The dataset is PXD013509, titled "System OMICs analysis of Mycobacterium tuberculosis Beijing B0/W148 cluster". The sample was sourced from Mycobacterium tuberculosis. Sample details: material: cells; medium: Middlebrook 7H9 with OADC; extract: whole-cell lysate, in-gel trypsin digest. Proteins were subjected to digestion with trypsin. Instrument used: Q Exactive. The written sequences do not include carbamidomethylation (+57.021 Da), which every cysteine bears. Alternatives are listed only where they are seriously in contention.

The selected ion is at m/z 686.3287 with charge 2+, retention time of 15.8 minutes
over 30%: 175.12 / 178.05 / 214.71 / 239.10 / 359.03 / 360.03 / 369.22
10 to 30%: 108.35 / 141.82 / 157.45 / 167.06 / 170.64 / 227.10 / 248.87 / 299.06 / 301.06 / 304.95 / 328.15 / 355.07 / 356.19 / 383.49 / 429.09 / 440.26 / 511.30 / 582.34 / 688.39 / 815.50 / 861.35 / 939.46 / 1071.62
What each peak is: 175.12 [y1], 227.10 [b2-H2O], 328.15 [b3-H2O], 369.22 [y3], 440.26 [y4], 511.30 [y5], 582.34 [y6], 861.35 [b8], 939.46 [y9]
Proposed sequence: [+42.0106]-TTTSDQNAAAPPR (confident)
Modifications: acetylation on the N-terminus
Elemental formula: C55H90N18O23
Backbone bonds with an ion: 6 of 12
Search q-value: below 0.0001
Observed mass: 1370.643 Da
Order taken from the database: T1-S4, D5-N7